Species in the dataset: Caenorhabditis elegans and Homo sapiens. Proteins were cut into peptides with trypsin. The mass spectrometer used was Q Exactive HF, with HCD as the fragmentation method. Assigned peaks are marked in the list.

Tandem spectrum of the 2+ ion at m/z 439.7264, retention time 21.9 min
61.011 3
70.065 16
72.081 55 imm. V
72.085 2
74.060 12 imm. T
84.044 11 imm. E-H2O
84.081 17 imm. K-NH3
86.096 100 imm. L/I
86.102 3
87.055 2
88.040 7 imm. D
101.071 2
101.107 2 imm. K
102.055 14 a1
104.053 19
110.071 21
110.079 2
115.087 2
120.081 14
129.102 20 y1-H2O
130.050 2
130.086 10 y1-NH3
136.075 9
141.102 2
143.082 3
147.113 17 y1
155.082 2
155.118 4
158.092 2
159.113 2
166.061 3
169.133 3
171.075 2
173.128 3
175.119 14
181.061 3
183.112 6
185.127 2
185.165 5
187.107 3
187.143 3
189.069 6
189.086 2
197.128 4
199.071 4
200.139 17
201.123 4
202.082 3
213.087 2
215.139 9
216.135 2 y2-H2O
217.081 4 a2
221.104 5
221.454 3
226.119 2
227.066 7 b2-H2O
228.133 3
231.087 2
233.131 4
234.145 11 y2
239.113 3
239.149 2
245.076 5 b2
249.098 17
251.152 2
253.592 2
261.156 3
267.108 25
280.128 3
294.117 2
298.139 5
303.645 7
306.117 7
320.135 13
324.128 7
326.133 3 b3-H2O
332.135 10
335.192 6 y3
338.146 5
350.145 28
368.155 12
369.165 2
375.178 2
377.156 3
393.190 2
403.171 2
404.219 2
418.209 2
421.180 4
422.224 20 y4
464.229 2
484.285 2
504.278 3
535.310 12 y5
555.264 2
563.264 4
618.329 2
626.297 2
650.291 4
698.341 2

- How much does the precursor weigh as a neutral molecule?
  877.438 Da; that is (m/z − 1.00728) times 2.

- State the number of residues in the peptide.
  8 residues.

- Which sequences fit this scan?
  EDVLSTSK, firm, 99%

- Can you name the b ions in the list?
  b2.

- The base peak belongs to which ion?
  Identity of m/z 86.096: imm. L/I - the immonium ion of leucine or isoleucine.

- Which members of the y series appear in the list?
  y1, y2, y3, y4 and y5.

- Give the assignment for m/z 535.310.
  At m/z 535.310: y5, corresponding to the last 5 residues (LSTSK), charge 1+.